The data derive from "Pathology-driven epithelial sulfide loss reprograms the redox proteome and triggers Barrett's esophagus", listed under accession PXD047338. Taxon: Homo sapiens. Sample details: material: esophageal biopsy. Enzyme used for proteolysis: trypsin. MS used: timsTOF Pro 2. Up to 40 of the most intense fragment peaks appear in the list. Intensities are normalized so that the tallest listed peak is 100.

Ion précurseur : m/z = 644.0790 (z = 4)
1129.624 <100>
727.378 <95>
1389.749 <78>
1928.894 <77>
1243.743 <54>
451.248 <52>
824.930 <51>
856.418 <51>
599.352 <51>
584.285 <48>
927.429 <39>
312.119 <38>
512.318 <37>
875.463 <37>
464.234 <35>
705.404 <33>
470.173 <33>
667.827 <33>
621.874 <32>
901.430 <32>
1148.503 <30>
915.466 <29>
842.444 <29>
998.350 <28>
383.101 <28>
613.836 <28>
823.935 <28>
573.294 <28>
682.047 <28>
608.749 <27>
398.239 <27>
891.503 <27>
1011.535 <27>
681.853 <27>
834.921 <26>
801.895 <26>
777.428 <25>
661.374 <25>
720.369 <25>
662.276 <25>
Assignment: KQVEVFRQNLFQEAEEFLYR
Certainty: 90%
Modified residues: none
Formula: C118H177N31O34
Theoretical neutral mass: 2572.3074 Da
Precursor mass error: -8.0 ppm
Share of listed intensity explained: 29%
Source protein: Proteasome activator complex subunit 2 (PSME2, Q9UL46)
Species: Homo sapiens
Neutral mass: 2572.287 Da
What each peak is:
464.234,y7++
727.378,y5
823.935,b13++
834.921,y13-H2O++
856.418,y6
915.466,b15-NH3++
1129.624,b9
1389.749,b11